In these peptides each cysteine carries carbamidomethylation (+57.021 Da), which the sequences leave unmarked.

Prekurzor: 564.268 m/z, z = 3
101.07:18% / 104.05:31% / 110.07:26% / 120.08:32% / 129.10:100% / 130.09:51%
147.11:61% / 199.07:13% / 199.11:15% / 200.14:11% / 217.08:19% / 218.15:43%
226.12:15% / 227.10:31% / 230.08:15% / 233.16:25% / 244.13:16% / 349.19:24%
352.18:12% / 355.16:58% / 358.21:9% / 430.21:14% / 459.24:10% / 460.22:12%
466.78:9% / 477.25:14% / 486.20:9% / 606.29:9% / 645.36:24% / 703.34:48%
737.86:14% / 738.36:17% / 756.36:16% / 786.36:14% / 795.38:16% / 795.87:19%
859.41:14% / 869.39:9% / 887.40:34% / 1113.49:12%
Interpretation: TN[Deamidated]GTRPQMTPEQMAK 90%
Elemental formula: C68H115N21O25S2 | Matched intensity: 81% | Protein: Unconventional myosin-VI (Myo6, V9GX76) | Location: 1046-1060 | Protein's organism: Mus musculus | Observed mass: 1689.782 Da | Stretches of unproven order: G3-Q7
Interpreted peaks:
129.10  y1-H2O
147.11  y1
355.16  int PEQ
130.09  y1-NH3
703.34  y6
218.15  y2
887.40  b8
227.10  int PE
104.05  imm(M)
349.19  y3
217.08  b2
795.87  y14²⁺ isotope
101.07  imm(Q)
738.36  b7-H2O
795.38  y14²⁺
756.36  b7
199.11  int TP
226.12  int PQ
430.21  int N[Deamidated]GTR
859.41  a8
477.25  y4
737.86  y13²⁺
199.07  b2-H2O
460.22  y4-NH3
352.18  y6²⁺
200.14  y2-H2O
459.24  y4-H2O
486.20  int PEQM
869.39  b8-H2O
606.29  y5

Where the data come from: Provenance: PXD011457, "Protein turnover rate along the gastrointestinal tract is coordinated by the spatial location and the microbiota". Taxonomy: Mus musculus. The sample: fraction: SAX fraction pH 11. Proteolysis: trypsin. Fragmentation was carried out by HCD.